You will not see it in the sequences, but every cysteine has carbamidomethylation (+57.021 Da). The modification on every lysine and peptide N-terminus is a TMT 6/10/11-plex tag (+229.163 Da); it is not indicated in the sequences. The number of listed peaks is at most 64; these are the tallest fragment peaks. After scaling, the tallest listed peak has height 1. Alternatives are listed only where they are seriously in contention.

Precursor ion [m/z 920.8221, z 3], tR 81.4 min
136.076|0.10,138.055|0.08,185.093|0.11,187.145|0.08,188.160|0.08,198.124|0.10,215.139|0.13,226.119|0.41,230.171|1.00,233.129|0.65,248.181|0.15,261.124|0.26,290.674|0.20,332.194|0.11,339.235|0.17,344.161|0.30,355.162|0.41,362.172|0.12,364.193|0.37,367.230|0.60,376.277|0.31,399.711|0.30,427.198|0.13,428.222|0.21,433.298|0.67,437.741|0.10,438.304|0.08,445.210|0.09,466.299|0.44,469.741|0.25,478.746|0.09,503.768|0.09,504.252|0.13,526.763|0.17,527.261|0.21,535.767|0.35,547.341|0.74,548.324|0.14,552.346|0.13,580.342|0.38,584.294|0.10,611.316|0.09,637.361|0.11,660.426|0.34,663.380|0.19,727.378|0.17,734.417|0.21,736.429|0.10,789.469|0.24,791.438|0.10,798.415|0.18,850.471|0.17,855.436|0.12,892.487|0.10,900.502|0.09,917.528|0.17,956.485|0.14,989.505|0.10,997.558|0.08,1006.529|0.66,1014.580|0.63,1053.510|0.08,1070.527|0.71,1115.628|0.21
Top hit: HVNM[Oxidation]AGTNPYTTITPQEINGK
P(correct): 99%
Modifications: oxidation on M4 | Elemental formula: C114[13C]8H196N30[15N]2O38S | Monoisotopic mass: 2759.4318 Da | Mass error: +4.6 ppm | Explained intensity: 89% | Backbone bonds with an ion: 17 of 20 | Species: Mus musculus | Observed mass: 2759.444 Da | Cleavage: one end was not made by the enzyme
Identified fragments:
136.076|0.10 (immonium Y),138.055|0.08 (?),185.093|0.11 (?),187.145|0.08 (int TI-CO),188.160|0.08 (?),198.124|0.10 (int PQ-CO),215.139|0.13 (int TI),226.119|0.41 (int PQ),230.171|1.00 (whole tag),233.129|0.65 (int PY-CO),248.181|0.15 (?),261.124|0.26 (int PY),290.674|0.20 (b(3)++),332.194|0.11 (?),339.235|0.17 (a(1)),344.161|0.30 (int PYT-H2O),355.162|0.41 (int PQE),362.172|0.12 (int PYT),364.193|0.37 (b(4)++),367.230|0.60 (b(1)),376.277|0.31 (y(1)),399.711|0.30 (b(5)++),427.198|0.13 (?),428.222|0.21 (b(6)++),433.298|0.67 (y(2)),437.741|0.10 (?),438.304|0.08 (a(2)),445.210|0.09 (?),466.299|0.44 (b(2)),469.741|0.25 (b(7)-H2O++),478.746|0.09 (b(7)++),503.768|0.09 (?),504.252|0.13 (?),526.763|0.17 (b(8)-H2O++),527.261|0.21 (b(8)-H2O++ isotope),535.767|0.35 (b(8)++),547.341|0.74 (y(3)),548.324|0.14 (?),552.346|0.13 (a(3)),580.342|0.38 (b(3)),584.294|0.10 (b(9)++),611.316|0.09 (?),637.361|0.11 (?),660.426|0.34 (y(4)),663.380|0.19 (b(4)-CH4SO),727.378|0.17 (b(4)),734.417|0.21 (b(5)-CH4SO),736.429|0.10 (?),789.469|0.24 (y(5)),791.438|0.10 (b(6)-CH4SO),798.415|0.18 (b(5)),850.471|0.17 (?),855.436|0.12 (b(6)),892.487|0.10 (b(7)-CH4SO),900.502|0.09 (y(6)-NH3),917.528|0.17 (y(6)),956.485|0.14 (b(7)),989.505|0.10 (?),997.558|0.08 (y(7)-NH3),1006.529|0.66 (b(8)-CH4SO),1014.580|0.63 (y(7)),1053.510|0.08 (b(8)-NH3),1070.527|0.71 (b(8)),1115.628|0.21 (y(8))

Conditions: This one is from Mus musculus. The sample: material: spinal cord, Triton X-100 insoluble fraction; extract: 0.5% Triton X-100 insoluble fraction. Proteolysis: trypsin. The experiment used Orbitrap Fusion Lumos as its mass spectrometer.